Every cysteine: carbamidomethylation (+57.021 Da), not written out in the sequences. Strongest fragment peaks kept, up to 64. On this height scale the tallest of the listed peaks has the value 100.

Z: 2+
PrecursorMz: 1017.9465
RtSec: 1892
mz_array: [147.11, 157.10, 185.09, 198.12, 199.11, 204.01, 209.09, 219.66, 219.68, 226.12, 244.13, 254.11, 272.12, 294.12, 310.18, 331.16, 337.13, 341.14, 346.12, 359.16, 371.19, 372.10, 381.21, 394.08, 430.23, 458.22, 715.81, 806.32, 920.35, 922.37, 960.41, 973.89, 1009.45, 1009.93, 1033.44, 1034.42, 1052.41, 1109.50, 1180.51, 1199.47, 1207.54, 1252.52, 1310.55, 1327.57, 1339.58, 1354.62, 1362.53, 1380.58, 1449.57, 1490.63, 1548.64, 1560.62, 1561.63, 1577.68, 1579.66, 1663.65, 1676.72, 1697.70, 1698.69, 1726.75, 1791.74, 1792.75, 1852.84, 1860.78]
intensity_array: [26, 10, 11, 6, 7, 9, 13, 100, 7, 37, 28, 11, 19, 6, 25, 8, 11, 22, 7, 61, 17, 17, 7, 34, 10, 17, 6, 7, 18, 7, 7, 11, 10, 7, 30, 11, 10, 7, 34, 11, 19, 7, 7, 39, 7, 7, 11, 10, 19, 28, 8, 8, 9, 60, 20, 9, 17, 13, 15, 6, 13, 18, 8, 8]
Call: DKDVSYFFLNENCAYK, carrying a sodium ion in place of a proton (+21.982 Da) at an undetermined site, probability 90%
Organism: Plasmodium falciparum
Explained peaks: 147.11 = y1 +K; 310.18 = y2 +Y; 381.21 = y3 +A; 806.32 = y6 +E[Cation:Na]NC; 920.35 = y7 +N; 1033.44 = y8 +L; 1180.51 = y9 +F; 1327.57 = y10 +F; 1490.63 = y11 +Y; 1577.68 = y12 +S; 1676.72 = y13 +V; 1791.74 = y14 +D; 244.13 = b2 +DK; 359.16 = b3 +D; 458.22 = b4 +V; 1310.55 = y10-NH3; 1560.62 = y12-NH3; 226.12 = b2-H2O; 341.14 = b3-H2O; 331.16 = a3; 430.23 = a4; 1009.45 = prec-NH3^2; 346.12 = internal-NCA; 1561.63 = y12-NH3 isotope; 1792.75 = y14 isotope

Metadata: The sample was obtained from Plasmodium falciparum 3D7. Sample conditions: treatment: Myc-Trap immunoprecipitation; extract: anti-Myc immunoprecipitate eluate. Proteolytic enzyme: trypsin. MS/MS on Q Exactive HF, fragmentation by HCD.